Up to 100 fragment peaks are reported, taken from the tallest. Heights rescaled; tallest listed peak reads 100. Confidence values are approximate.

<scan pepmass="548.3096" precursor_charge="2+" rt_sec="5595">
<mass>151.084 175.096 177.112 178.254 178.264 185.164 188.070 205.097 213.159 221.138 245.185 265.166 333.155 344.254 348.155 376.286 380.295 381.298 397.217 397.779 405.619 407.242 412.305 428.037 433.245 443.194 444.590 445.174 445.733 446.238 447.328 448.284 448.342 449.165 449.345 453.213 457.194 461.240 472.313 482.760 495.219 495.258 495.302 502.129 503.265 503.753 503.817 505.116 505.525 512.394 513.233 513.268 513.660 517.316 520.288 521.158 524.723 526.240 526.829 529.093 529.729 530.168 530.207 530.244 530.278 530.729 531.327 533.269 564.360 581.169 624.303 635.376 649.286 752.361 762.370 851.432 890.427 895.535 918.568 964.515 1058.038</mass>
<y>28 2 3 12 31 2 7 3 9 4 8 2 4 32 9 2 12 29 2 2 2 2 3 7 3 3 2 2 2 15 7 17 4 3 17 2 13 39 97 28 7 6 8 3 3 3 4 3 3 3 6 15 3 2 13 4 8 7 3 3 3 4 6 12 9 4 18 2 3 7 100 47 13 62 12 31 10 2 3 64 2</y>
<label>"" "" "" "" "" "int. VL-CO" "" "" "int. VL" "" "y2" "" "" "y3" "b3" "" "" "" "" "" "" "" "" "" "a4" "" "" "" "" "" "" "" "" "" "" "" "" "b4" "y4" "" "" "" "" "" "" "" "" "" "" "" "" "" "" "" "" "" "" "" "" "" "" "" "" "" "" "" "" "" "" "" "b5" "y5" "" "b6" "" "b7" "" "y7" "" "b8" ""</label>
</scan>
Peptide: AEFLYQVLI
Probability correct: 0.99
Next best: none
Mods: none | Elemental formula: C54H82N10O14 | Explained intensity: 51% | Source protein: Signal recognition particle receptor subunit beta (SRPRB, Q9Y5M8) | Residues: 156-164 | Organism: Homo sapiens | Neutral mass: 1094.605 Da | Order not shown by the fragments: A1-E2

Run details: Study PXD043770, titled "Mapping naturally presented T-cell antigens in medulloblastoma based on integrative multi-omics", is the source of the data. The specimen is from Homo sapiens. Recorded for this sample: material: brain tumor tissue; clinical group: medulloblastoma; extract: HLA class I immunoprecipitation (W6/32). Digestion: none; peptides measured without protease treatment. Data were collected with CID fragmentation on Orbitrap Fusion Lumos.